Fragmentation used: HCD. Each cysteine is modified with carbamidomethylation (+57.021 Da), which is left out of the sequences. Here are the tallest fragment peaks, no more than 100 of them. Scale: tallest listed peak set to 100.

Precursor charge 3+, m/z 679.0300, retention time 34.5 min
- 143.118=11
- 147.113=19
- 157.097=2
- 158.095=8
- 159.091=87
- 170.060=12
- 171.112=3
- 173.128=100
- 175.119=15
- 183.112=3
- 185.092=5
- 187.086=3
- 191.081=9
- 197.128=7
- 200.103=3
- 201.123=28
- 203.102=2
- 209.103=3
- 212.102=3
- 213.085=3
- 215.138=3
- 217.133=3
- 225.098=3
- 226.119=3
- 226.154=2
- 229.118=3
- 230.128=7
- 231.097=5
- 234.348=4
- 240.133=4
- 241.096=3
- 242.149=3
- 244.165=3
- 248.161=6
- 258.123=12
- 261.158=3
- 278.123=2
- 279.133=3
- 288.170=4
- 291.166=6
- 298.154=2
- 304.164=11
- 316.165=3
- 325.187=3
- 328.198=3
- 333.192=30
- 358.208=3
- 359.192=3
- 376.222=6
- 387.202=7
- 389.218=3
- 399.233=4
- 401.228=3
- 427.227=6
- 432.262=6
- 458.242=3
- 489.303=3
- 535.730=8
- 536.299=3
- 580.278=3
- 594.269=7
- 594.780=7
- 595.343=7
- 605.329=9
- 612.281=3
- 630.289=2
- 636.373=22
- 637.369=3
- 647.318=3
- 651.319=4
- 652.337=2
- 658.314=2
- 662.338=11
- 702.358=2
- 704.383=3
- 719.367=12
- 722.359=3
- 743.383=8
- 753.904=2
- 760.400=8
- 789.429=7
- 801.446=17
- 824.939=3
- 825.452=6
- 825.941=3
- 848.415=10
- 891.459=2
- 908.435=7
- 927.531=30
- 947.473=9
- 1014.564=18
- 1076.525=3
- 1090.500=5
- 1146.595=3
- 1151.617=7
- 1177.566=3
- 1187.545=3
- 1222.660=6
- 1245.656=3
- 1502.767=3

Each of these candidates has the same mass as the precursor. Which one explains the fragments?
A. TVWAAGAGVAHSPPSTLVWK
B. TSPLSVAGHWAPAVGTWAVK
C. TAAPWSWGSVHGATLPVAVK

A, TVWAAGAGVAHSPPSTLVWK. The number of matched b and y ions is 13 for A, 1 for B and 1 for C.

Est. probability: 99%
Identified fragments: internal-VA-CO 143.118, y1 147.113, internal-GV 157.097, imm W 159.091, internal-VA 171.112, a2 173.128, b2-H2O 183.112, internal-SP 185.092, internal-TL-H2O 197.128, internal-AAG 200.103, b2 201.123, internal-AH 209.103, internal-TL 215.138, internal-HS 225.098, internal-WA-CO 230.128, internal-WA 258.123, y2-NH3 316.165, y2 333.192, y6-H2O++ 358.208, b3 387.202, y3 432.262, b4 458.242, internal-PPSTLV 595.343, y15++ 753.904, y16++ 789.429, y17++ 824.939, y8 927.531, y9 1014.564, y10 1151.617, y11 1222.660